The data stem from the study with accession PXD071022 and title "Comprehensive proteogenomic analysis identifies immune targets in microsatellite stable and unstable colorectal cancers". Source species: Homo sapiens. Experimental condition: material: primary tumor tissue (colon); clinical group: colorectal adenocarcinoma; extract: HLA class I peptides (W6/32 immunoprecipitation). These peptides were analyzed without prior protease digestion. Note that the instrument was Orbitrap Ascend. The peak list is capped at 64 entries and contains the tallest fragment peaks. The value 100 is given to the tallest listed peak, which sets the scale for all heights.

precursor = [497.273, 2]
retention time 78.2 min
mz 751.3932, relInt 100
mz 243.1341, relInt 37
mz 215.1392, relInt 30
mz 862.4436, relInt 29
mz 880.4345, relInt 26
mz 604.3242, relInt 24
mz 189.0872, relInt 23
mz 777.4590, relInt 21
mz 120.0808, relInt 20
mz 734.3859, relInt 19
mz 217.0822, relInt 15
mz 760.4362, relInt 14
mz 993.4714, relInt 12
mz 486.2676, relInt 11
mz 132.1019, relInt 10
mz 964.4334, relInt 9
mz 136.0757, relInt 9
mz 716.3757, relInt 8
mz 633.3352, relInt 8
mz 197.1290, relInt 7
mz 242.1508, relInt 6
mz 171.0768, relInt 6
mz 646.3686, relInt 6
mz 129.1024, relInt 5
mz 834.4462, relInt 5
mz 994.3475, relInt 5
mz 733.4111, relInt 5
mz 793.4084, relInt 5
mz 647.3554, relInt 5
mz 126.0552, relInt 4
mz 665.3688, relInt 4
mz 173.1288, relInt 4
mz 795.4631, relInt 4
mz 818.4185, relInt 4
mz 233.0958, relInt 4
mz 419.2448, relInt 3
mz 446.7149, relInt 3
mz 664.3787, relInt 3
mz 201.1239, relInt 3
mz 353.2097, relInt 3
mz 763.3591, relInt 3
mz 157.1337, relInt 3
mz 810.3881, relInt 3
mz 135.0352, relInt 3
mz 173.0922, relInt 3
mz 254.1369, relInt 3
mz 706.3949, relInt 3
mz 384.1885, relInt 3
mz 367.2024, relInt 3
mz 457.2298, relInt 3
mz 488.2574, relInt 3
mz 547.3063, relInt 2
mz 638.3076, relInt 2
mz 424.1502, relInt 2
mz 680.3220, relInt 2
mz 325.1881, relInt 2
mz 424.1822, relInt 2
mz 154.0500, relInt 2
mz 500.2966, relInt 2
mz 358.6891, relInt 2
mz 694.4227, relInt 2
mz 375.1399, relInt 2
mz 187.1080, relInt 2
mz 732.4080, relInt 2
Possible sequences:
  SELRFTQL, confident
Mods: none; Chemical formula: C44H72N12O14; Calculated monoisotopic mass: 992.5291 Da; Matched intensity: 42%; Backbone bonds with an ion: 6 of 7; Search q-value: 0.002; Observed mass: 992.531 Da; Order taken from the database: S1-E2
Explained peaks:
mz 751.3932, relInt 100, assignment ?
mz 243.1341, relInt 37, assignment y2-NH3
mz 215.1392, relInt 30, assignment ?
mz 862.4436, relInt 29, assignment b7
mz 880.4345, relInt 26, assignment ?
mz 604.3242, relInt 24, assignment ?
mz 189.0872, relInt 23, assignment a2
mz 777.4590, relInt 21, assignment y6
mz 120.0808, relInt 20, assignment F immonium
mz 734.3859, relInt 19, assignment b6
mz 217.0822, relInt 15, assignment b2
mz 760.4362, relInt 14, assignment y6-NH3
mz 993.4714, relInt 12, assignment ?
mz 486.2676, relInt 11, assignment b4
mz 132.1019, relInt 10, assignment y1
mz 964.4334, relInt 9, assignment ?
mz 136.0757, relInt 9, assignment ?
mz 716.3757, relInt 8, assignment b6-H2O
mz 633.3352, relInt 8, assignment b5
mz 197.1290, relInt 7, assignment ?
mz 242.1508, relInt 6, assignment y2-H2O
mz 171.0768, relInt 6, assignment ?
mz 646.3686, relInt 6, assignment y5-H2O
mz 129.1024, relInt 5, assignment ?
mz 834.4462, relInt 5, assignment a7
mz 994.3475, relInt 5, assignment ?
mz 733.4111, relInt 5, assignment ?
mz 793.4084, relInt 5, assignment ?
mz 647.3554, relInt 5, assignment y5-NH3
mz 126.0552, relInt 4, assignment ?
mz 665.3688, relInt 4, assignment ?
mz 173.1288, relInt 4, assignment ?
mz 795.4631, relInt 4, assignment ?
mz 818.4185, relInt 4, assignment ?
mz 233.0958, relInt 4, assignment ?
mz 419.2448, relInt 3, assignment ?
mz 446.7149, relInt 3, assignment ?
mz 664.3787, relInt 3, assignment y5
mz 201.1239, relInt 3, assignment ?
mz 353.2097, relInt 3, assignment ?
mz 763.3591, relInt 3, assignment ?
mz 157.1337, relInt 3, assignment ?
mz 810.3881, relInt 3, assignment ?
mz 135.0352, relInt 3, assignment ?
mz 173.0922, relInt 3, assignment ?
mz 254.1369, relInt 3, assignment ?
mz 706.3949, relInt 3, assignment ?
mz 384.1885, relInt 3, assignment ?
mz 367.2024, relInt 3, assignment ?
mz 457.2298, relInt 3, assignment ?
mz 488.2574, relInt 3, assignment ?
mz 547.3063, relInt 2, assignment ?
mz 638.3076, relInt 2, assignment ?
mz 424.1502, relInt 2, assignment ?
mz 680.3220, relInt 2, assignment ?
mz 325.1881, relInt 2, assignment ?
mz 424.1822, relInt 2, assignment ?
mz 154.0500, relInt 2, assignment ?
mz 500.2966, relInt 2, assignment ?
mz 358.6891, relInt 2, assignment b6-H2O(2+)
mz 694.4227, relInt 2, assignment ?
mz 375.1399, relInt 2, assignment ?
mz 187.1080, relInt 2, assignment ?
mz 732.4080, relInt 2, assignment ?